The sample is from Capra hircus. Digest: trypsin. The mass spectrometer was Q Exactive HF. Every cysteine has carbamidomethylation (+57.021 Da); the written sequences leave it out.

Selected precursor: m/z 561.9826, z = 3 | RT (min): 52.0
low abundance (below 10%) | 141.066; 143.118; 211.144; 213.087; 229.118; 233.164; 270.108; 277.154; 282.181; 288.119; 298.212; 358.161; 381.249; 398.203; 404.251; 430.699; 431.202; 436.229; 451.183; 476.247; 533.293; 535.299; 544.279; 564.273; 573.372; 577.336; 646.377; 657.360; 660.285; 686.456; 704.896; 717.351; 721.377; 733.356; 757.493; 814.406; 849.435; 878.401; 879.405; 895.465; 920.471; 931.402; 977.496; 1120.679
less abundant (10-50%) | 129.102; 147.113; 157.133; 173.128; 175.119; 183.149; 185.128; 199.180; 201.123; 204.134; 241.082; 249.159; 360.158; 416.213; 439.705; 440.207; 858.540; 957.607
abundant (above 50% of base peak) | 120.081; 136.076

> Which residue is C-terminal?
K (lysine).

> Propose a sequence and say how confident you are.
YLGTEYVTAIANLKK
Conf.: 0.99

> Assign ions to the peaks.
y1-H2O (129.102); immonium Y (136.076); y1 (147.113); a2 (249.159); int(GTE-H2O) (270.108); b2 (277.154); int(GTE) (288.119); int(GTEY) (451.183); y5 (573.372); y6 (686.456); y7 (757.493); y8 (858.540); y9 (957.607); y10 (1120.679)

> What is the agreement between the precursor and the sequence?
We calculate m/z 561.9821, so the error is +1.0 ppm.

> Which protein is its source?
Lactotransferrin (LTF, Q29477), residues 679 to 693 (shared; other genes: 7).